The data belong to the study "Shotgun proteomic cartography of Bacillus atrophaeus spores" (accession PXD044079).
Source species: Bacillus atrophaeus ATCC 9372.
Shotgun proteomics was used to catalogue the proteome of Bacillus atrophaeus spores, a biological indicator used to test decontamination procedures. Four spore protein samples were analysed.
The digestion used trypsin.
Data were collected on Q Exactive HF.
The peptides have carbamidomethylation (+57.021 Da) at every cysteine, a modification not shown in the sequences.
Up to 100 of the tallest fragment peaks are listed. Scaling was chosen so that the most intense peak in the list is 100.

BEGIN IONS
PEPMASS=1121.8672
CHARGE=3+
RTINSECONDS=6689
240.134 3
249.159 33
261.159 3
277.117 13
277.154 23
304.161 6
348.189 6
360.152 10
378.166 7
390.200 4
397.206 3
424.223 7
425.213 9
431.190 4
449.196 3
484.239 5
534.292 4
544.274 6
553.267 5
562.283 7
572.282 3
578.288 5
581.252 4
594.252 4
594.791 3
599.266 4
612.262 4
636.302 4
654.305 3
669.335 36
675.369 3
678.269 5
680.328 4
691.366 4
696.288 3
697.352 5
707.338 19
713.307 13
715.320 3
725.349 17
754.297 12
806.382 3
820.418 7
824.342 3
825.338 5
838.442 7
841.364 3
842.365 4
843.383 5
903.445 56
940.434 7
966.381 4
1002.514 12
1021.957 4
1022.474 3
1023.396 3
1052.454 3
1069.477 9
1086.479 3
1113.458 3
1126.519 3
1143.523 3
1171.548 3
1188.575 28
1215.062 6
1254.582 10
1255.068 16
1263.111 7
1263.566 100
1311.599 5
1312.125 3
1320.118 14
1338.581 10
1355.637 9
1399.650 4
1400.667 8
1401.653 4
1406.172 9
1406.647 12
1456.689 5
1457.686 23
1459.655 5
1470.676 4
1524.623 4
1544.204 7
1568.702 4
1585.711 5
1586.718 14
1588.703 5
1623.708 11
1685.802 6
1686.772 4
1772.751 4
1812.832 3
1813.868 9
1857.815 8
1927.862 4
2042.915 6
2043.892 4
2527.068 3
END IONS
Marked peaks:
- a2+, 249.159
- int. IF, 261.159
- int. FE, 277.117
- b2+, 277.154
- int. FET-H2O, 360.152
- int. FET, 378.166
- int. IFE, 390.200
- b3+, 424.223
- y3+, 425.213
- int. PGSLE, 484.239
- b4+, 553.267
- y4+, 572.282
- y10++, 594.791
- b5-H2O+, 636.302
- b5+, 654.305
- y5+, 669.335
- a6+, 697.352
- b6-H2O+, 707.338
- b6+, 725.349
- y6+, 806.382
- b7-H2O+, 820.418
- b7+, 838.442
- y7+, 903.445
- y8+, 1002.514
- y18++, 1021.957
- y19++, 1086.479
- y10-NH3+, 1171.548
- y10+, 1188.575
- y22++, 1215.062
- y23-H2O++, 1254.582
- y23-NH3++, 1255.068
- y23++, 1263.566
- y24-NH3++, 1311.599
- y24++, 1320.118
- y25++, 1355.637
- y12+, 1400.667
- y26++, 1406.172
- y13+, 1457.686
- y27++, 1470.676
- y28++, 1544.204
- y14-H2O+, 1568.702
- y14+, 1586.718
- y15+, 1685.802
- y16+, 1813.868
- y18+, 2042.915
Proposed sequence: YIFETALPGSLENDQVEGPN(deam)GEVPHPFSYR (prob. 0.99)
Chemical formula: C152H219N37O50
Error: +2.0 ppm
Share of listed intensity explained: 68%
Bond coverage: 21 of 29
Source protein: Oxalate decarboxylase (BATR1942_14555, A0ABN3ZFJ5)
Location: 200-229
Protein's organism: Bacillus atrophaeus